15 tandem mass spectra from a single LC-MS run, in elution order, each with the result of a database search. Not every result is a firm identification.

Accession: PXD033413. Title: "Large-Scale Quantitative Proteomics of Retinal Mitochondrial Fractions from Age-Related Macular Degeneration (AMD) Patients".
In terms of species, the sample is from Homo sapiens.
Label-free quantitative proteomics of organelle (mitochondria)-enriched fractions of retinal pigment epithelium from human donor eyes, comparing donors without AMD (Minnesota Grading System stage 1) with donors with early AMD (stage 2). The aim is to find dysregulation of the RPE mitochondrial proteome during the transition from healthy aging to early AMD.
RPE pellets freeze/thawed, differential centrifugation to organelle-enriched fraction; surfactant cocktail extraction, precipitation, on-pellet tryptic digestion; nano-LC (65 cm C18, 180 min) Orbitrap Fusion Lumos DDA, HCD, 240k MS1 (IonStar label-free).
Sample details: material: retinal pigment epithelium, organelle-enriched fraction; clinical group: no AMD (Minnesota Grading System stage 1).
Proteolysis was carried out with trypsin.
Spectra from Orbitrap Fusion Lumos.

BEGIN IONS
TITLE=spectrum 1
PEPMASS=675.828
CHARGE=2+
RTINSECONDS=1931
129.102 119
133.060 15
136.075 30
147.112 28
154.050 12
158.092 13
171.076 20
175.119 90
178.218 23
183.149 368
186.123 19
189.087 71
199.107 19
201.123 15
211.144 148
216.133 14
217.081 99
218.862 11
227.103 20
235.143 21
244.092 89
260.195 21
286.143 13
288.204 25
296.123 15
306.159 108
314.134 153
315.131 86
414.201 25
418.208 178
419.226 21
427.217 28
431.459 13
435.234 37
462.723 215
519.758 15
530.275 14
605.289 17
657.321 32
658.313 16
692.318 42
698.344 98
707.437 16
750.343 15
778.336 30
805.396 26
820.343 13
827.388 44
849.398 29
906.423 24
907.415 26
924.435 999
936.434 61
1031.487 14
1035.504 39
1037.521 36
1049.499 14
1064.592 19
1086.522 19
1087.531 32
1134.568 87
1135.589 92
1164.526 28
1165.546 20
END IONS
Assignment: SEPIPESND(-18.01)GPVK
Certainty: 0.70
Could also be: SEPIPES(-18.01)NDGPVK, probability 0.15
Protein's organism: Homo sapiens
Observed mass: 1349.641 Da
Assigned peaks for the leading candidate: 129.102 = y1-H2O, 147.112 = y1, 183.149 = PI-CO internal, 189.087 = a2, 199.107 = EP-CO internal, 211.144 = PI internal, 217.081 = b2, 227.103 = EP internal, 286.143 = a3, 296.123 = b3-H2O, 306.159 = y6²⁺, 314.134 = b3, 414.201 = y8²⁺, 427.217 = b4, 462.723 = y9²⁺, 698.344 = y7, 827.388 = y8, 906.423 = y9-H2O, 907.415 = y9-NH3, 924.435 = y9, 1037.521 = y10, 1134.568 = y11

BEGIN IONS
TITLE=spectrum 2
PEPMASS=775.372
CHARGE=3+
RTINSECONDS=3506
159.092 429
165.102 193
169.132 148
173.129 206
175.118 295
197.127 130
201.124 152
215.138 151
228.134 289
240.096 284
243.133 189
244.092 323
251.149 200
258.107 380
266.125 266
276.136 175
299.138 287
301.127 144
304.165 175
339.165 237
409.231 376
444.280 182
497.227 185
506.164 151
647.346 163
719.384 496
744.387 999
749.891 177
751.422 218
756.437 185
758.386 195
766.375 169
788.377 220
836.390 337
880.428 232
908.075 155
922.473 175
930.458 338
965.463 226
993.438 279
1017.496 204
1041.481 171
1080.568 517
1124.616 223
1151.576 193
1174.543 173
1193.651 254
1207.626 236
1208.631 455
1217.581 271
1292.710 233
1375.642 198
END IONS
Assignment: HQVC(+57.02)PELELEASWPTHPHR selected as M+1
Certainty: 0.99
Protein's organism: Homo sapiens
Observed mass: 2323.094 Da (M+1 peak)
Assigned peaks: 159.092 = imm. W, 175.118 = y1, 266.125 = b2, 409.231 = y3, 497.227 = b8²⁺, 647.346 = y5, 744.387 = y6, 930.458 = y7, 993.438 = b8, 1017.496 = y8, 1217.581 = y10, 1375.642 = b12-H2O

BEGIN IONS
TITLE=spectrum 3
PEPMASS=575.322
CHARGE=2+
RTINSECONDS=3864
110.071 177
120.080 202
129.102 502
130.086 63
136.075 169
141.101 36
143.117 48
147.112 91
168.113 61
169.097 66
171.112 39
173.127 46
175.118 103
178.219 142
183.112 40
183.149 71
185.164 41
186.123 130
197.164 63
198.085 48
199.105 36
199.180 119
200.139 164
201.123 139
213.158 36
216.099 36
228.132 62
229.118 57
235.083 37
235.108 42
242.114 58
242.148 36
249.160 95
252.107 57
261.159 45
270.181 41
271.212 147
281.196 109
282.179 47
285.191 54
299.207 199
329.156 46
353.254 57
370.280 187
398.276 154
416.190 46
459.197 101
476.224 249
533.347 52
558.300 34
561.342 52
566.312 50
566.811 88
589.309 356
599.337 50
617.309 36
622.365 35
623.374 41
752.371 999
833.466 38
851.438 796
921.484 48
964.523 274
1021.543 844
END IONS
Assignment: KGIVYIFN(-17.03)GR
Certainty: 0.70
Could also be: something else, probability 0.30
Observed mass: 1148.629 Da
Assigned peaks: 120.080 = imm. F, 136.075 = imm. Y, 143.117 = GI-CO internal, 168.113 = b2-H2O, 169.097 = b2-NH3, 171.112 = GI internal, 175.118 = y1, 185.164 = IV-CO internal, 186.123 = b2, 213.158 = IV internal, 261.159 = IF internal, 270.181 = GIV internal, 271.212 = a3, 281.196 = b3-H2O, 282.179 = b3-NH3, 299.207 = b3, 329.156 = y3, 370.280 = a4, 398.276 = b4, 459.197 = y4-NH3, 476.224 = y4, 533.347 = a5, 561.342 = b5, 566.312 = precursor-H2O²⁺, 566.811 = precursor-NH3²⁺, 589.309 = y5, 752.371 = y6, 851.438 = y7, 964.523 = y8, 1021.543 = y9

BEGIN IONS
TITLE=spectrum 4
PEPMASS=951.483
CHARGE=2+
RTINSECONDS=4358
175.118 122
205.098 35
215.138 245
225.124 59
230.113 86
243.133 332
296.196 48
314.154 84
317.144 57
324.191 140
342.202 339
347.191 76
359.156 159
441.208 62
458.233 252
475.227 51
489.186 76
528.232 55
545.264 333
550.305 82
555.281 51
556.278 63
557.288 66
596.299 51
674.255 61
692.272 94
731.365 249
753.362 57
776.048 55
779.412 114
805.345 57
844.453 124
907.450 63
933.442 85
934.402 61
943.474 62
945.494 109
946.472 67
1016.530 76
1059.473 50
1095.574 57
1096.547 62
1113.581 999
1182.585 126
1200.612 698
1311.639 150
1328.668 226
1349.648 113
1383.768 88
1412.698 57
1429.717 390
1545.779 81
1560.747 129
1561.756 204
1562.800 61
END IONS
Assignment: ILDMESRHISETETLK
Certainty: 0.75
Could also be: something else, probability 0.25
Observed mass: 1900.951 Da
Assigned peaks: 324.191 = b3-H2O, 342.202 = b3, 1095.574 = b9, 1182.585 = b10, 1311.639 = b11, 1412.698 = b12, 1429.717 = y12, 1560.747 = y13, 1561.756 = y13 isotope

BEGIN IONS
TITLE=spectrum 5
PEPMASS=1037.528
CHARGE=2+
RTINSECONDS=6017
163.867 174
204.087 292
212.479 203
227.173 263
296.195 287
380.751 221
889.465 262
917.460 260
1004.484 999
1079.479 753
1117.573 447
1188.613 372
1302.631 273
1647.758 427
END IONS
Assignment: LISLTDENALS(+27.99)GNEELTVK
Certainty: 0.25
Could also be: LISLTDENALSGNEELT(+27.99)VK, probability 0.10; something else, probability 0.65
Observed mass: 2073.041 Da
Assigned peaks for the leading candidate: 227.173 = b2, 296.195 = b3-H2O, 889.465 = y8, 1004.484 = y9, 1117.573 = y10, 1188.613 = y11, 1302.631 = y12, 1647.758 = y15

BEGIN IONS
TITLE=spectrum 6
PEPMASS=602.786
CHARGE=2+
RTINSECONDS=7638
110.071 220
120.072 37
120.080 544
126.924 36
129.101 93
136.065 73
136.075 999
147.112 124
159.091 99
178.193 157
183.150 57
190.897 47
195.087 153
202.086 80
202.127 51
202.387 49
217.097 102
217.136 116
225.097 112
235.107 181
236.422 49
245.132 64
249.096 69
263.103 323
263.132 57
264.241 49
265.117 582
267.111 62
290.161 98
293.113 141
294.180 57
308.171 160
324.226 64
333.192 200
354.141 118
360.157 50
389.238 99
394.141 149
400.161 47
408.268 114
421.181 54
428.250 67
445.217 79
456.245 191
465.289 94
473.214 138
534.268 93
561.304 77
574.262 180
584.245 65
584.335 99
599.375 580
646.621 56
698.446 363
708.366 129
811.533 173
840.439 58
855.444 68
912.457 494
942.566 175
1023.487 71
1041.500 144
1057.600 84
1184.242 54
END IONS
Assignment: YEGFFS(+27.99)LWK
Certainty: 0.85
Could also be: something else, probability 0.15
Protein's organism: Homo sapiens
Observed mass: 1203.557 Da
Assigned peaks: 120.080 = imm. F, 129.101 = y1-H2O, 136.075 = imm. Y, 147.112 = y1, 159.091 = imm. W, 265.117 = a2, 293.113 = b2, 333.192 = y2, 561.304 = y4, 708.366 = y5, 855.444 = y6, 912.457 = y7, 1023.487 = y8-H2O, 1041.500 = y8

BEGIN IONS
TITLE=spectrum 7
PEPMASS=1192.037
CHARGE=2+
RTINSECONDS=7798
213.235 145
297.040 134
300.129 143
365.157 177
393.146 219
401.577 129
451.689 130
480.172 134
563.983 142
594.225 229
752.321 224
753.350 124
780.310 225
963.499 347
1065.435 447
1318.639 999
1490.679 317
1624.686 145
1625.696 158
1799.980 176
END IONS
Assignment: (-18.01)-ESGHSNWLGDPEEPLTGFSWR
Certainty: 0.35
Could also be: something else, probability 0.65
Observed mass: 2382.059 Da
Assigned peaks: 365.157 = a4, 393.146 = b4, 594.225 = b6, 780.310 = b7, 963.499 = y8, 1065.435 = b10, 1318.639 = y11, 1490.679 = y13

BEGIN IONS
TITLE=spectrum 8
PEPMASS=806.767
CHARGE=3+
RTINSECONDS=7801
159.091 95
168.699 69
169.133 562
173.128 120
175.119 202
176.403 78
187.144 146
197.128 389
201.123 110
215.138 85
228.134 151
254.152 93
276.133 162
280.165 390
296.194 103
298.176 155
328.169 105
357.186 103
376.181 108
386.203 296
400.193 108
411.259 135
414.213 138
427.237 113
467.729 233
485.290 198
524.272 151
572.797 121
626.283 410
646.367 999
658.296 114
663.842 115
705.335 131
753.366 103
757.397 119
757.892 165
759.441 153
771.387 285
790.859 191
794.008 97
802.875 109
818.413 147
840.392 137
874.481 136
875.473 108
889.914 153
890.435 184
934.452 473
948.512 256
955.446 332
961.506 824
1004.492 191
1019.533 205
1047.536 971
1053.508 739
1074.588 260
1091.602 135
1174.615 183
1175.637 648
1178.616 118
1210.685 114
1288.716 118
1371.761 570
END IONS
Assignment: HHGPQTLYLPVTLSS(+27.99)IPVFQR
Certainty: 0.85
Could also be: HHGPQTLYLPVTLS(+27.99)SIPVFQR, probability 0.05
Protein's organism: Homo sapiens
Observed mass: 2417.279 Da
Assigned peaks for the leading candidate: 169.133 = PV-CO internal, 173.128 = VT-CO internal, 175.119 = y1, 187.144 = TL-CO internal, 197.128 = PV internal, 201.123 = VT internal, 215.138 = TL internal, 276.133 = FQ internal, 280.165 = PVT-H2O internal, 298.176 = PVT internal, 386.203 = b7²⁺, 411.259 = LPVT internal, 467.729 = b8²⁺, 524.272 = b9²⁺, 572.797 = b10²⁺, 646.367 = y5, 658.296 = b6, 663.842 = b12-H2O²⁺, 759.441 = y6, 771.387 = b7, 874.481 = y7, 934.452 = b8, 961.506 = y8, 1047.536 = b9, 1074.588 = y9, 1175.637 = y10, 1371.761 = y12

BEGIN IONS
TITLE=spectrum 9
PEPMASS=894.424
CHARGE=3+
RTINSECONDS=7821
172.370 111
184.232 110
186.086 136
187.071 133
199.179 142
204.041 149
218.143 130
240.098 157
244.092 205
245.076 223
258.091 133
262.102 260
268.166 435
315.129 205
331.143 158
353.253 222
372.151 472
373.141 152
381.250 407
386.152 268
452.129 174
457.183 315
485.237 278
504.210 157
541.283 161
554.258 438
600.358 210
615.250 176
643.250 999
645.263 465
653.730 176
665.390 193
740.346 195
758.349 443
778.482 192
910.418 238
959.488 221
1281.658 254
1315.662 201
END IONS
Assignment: DAQGLC(+57.02)IPC(+57.02)QAGEPGLLVGQINQQD
Certainty: 0.90
Protein's organism: Homo sapiens
Observed mass: 2680.250 Da
Assigned peaks: 187.071 = b2, 244.092 = y2-H2O, 245.076 = y2-NH3, 262.102 = y2, 268.166 = PGL internal, 315.129 = b3, 331.143 = GLC(+57.02) internal, 372.151 = b4, 381.250 = PGLL internal, 457.183 = PC(+57.02)QA internal, 485.237 = b5, 504.210 = y4, 643.250 = PC(+57.02)QAGE internal, 645.263 = b6, 740.346 = b7-H2O, 758.349 = b7

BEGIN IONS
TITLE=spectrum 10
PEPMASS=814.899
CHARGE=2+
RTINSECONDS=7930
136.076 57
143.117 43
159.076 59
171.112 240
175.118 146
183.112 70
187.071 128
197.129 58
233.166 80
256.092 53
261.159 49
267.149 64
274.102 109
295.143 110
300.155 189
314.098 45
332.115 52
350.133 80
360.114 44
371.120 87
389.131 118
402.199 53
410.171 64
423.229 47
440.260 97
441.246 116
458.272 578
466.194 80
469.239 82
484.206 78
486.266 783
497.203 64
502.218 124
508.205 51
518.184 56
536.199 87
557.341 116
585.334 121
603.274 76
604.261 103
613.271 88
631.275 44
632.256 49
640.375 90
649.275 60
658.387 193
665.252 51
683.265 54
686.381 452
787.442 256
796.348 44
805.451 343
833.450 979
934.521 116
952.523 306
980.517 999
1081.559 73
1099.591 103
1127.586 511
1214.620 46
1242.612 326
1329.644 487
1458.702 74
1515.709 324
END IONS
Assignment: IGESDFFFTVPVS(+27.99)R
Certainty: 0.65
Could also be: IGESDFFFT(+27.99)VPVSR, probability 0.15; something else, probability 0.20
Protein's organism: Homo sapiens
Observed mass: 1627.783 Da
Assigned peaks for the leading candidate: 143.117 = a2, 159.076 = GE-CO internal, 171.112 = b2, 175.118 = y1, 187.071 = GE internal, 197.129 = VP internal, 256.092 = GES-H2O internal, 267.149 = FF-CO internal, 274.102 = GES internal, 295.143 = FF internal, 300.155 = b3, 350.133 = SDF internal, 389.131 = GESD internal, 410.171 = DFF internal, 469.239 = y4-NH3, 484.206 = b5-H2O, 486.266 = y4, 497.203 = SDFF internal, 502.218 = b5, 585.334 = y5, 631.275 = b6-H2O, 649.275 = b6, 686.381 = y6, 796.348 = b7, 833.450 = y7, 980.517 = y8, 1127.586 = y9, 1242.612 = y10, 1329.644 = y11, 1515.709 = y13

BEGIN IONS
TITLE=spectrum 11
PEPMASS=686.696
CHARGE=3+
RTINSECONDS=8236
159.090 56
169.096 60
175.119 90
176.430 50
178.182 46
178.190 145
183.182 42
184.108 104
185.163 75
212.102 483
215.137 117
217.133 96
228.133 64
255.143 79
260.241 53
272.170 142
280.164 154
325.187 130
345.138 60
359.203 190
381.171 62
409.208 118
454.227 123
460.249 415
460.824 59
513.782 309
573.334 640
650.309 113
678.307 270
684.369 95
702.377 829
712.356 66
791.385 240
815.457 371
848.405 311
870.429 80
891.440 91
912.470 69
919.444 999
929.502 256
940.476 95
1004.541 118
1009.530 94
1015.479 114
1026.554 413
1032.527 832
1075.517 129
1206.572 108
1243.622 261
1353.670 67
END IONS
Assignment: C(+57.02)AVLN(-17.03)HLGALPNIELTSPR
Certainty: 0.70
Could also be: something else, probability 0.30
Observed mass: 2057.066 Da
Assigned peaks: 175.119 = y1, 184.108 = PN-CO internal, 212.102 = PN internal, 215.137 = LT internal, 228.133 = NI internal, 255.143 = y2-NH3, 272.170 = y2, 325.187 = LPN internal, 359.203 = y3, 454.227 = PNIE internal, 460.249 = y4, 513.782 = y9²⁺, 573.334 = y5, 650.309 = a6, 678.307 = b6, 684.369 = y6-H2O, 702.377 = y6, 791.385 = b7, 815.457 = y7, 848.405 = b8, 912.470 = y8-NH3, 919.444 = b9, 929.502 = y8, 1009.530 = y9-NH3, 1026.554 = y9, 1032.527 = b10, 1243.622 = b12

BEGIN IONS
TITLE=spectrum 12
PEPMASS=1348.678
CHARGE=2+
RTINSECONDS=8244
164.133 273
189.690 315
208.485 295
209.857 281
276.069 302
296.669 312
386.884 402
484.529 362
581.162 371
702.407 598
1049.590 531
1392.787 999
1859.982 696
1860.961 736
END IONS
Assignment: GTEFDSSLPQNQPFVFSLGTGQVIK
Certainty: 0.60
Could also be: something else, probability 0.40
Observed mass: 2695.341 Da
Assigned peaks: 702.407 = y7, 1049.590 = y10, 1392.787 = y13, 1859.982 = y17

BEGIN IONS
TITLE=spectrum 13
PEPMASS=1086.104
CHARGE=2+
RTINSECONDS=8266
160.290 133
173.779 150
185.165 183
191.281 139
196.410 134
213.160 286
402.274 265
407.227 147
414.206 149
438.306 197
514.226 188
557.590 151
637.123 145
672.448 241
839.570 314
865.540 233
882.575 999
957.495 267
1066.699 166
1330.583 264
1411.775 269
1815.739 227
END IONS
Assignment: VLAQQGEYSEAIPILR(+0.98)AALK
Certainty: 0.40
Could also be: something else, probability 0.60
Observed mass: 2170.193 Da
Assigned peaks: 185.165 = a2, 213.160 = b2, 402.274 = y4, 672.448 = y6, 865.540 = y8-NH3, 882.575 = y8, 1066.699 = y10

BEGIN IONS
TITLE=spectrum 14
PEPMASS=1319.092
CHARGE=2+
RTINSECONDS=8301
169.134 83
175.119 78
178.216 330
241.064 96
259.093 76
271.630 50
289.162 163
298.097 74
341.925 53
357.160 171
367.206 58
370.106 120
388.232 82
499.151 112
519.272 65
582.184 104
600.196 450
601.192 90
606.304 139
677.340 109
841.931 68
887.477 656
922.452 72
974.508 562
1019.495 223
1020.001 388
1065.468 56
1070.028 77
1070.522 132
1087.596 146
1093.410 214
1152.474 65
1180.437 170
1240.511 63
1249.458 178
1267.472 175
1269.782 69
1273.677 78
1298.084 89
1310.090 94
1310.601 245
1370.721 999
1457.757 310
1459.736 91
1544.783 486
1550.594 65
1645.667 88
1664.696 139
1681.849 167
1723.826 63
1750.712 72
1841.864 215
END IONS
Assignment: C(+39.99)PEETPVC(+57.02)HSSPWLSPLASMVGGR
Certainty: 0.75
Could also be: something else, probability 0.25
Observed mass: 2636.169 Da
Assigned peaks: 175.119 = y1, 241.064 = b2, 259.093 = EE internal, 289.162 = y3, 298.097 = C(+57.02)H internal, 357.160 = PVC(+57.02) internal, 370.106 = b3, 388.232 = y4, 499.151 = b4, 519.272 = y5, 582.184 = b5-H2O, 600.196 = b5, 606.304 = y6, 677.340 = y7, 887.477 = y9, 974.508 = y10, 1019.495 = y19²⁺, 1020.001 = y19²⁺ isotope, 1070.028 = y20²⁺, 1070.522 = y20²⁺ isotope, 1087.596 = y11, 1093.410 = b9, 1180.437 = b10, 1249.458 = b11-H2O, 1267.472 = b11, 1273.677 = y12, 1310.090 = precursor-H2O²⁺, 1310.601 = precursor-NH3²⁺, 1370.721 = y13, 1457.757 = y14, 1544.783 = y15, 1550.594 = b13, 1645.667 = b14-H2O, 1681.849 = y16, 1750.712 = b15, 1841.864 = y17

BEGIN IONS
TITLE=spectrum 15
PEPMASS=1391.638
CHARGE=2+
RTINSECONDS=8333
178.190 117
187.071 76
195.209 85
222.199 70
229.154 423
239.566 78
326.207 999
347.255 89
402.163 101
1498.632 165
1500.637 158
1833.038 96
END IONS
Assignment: SGDAAIVDMVPGKPMC(+57.02)VESFSDYPPL
Certainty: 0.60
Could also be: something else, probability 0.40
Observed mass: 2781.261 Da
Assigned peaks: 187.071 = DA internal, 229.154 = y2, 326.207 = y3, 402.163 = b5